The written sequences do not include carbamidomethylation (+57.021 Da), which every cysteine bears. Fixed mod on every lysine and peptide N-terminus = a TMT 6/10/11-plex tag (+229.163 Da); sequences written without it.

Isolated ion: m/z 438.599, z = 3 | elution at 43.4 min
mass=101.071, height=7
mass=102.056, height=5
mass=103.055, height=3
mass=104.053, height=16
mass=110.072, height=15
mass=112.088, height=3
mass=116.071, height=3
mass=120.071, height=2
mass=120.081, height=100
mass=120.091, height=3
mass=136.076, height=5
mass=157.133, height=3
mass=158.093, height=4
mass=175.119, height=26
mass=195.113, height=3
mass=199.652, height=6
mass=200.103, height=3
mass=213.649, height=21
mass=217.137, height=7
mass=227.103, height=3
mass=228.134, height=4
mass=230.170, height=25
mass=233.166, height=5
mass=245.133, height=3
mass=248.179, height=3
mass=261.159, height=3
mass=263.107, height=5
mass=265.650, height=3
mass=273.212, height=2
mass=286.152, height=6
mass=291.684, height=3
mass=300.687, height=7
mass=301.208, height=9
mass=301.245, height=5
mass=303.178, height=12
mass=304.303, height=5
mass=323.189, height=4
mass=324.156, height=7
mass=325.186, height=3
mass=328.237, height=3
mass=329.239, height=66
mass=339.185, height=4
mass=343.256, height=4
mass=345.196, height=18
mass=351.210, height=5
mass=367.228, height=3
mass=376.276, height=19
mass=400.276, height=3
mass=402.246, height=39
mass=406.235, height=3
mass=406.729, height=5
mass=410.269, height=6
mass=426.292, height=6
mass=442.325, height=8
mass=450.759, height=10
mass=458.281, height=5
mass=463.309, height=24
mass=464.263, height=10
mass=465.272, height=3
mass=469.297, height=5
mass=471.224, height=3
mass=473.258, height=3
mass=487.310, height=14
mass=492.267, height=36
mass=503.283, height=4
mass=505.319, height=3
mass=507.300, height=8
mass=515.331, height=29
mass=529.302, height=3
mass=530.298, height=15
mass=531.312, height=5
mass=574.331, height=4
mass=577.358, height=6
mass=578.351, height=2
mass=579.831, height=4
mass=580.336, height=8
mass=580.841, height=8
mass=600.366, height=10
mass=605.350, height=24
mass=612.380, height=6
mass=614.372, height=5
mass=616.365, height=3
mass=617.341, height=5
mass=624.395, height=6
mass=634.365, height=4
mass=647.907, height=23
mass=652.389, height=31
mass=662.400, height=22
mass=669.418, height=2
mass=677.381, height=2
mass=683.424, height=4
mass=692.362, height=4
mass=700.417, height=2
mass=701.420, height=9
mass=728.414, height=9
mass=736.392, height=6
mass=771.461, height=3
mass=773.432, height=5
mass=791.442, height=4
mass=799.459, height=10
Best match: VPPEFLVQR - confident, 99%
Elemental formula: C59[13C]4H101N14[15N]O15 | Calculated monoisotopic mass: 1312.7706 Da | Intensity explained: 45% | Bonds covered: 8 of 8 | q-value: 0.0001 | Protein: Mannosyl-oligosaccharide glucosidase (Mogs, O88941) | Position in protein: 495-503 | Species: Rattus norvegicus | Precursor neutral mass: 1312.775 Da | Order not shown by the fragments: none
Peak labels:
| m/z | ion |
|---|---|
| 120.081 | immonium F |
| 329.239 | b1 |
| 402.246 | y3 |
| 652.389 | b4 |
| 515.331 | y4 |
| 175.119 | y1 |
| 230.170 | intact tag |
| 662.400 | y5 |
| 303.178 | y2 |
| 799.459 | b5 |
| 101.071 | immonium Q |
| 324.156 | internal PPE |
| 286.152 | y2-NH3 |
| 624.395 | a4 |
| 426.292 | b2 |
| 301.245 | a1 |
| 102.056 | immonium E |
| 773.432 | y6-H2O |
| 791.442 | y6 |
| 158.093 | y1-NH3 |
| 323.189 | y5-NH3++ |
| 471.224 | internal PPEF |
| 112.088 | immonium R-NH3 |
| 771.461 | a5 |

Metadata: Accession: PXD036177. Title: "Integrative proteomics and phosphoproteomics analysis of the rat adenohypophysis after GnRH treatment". In terms of species, the sample is from Rattus norvegicus. Recorded for this sample: material: adenohypophysis; multiplexed conditions: negative control and GnRH (gonadorelin) treated. Digestion: trypsin. Fragmentation by HCD; spectra measured on Q Exactive HF.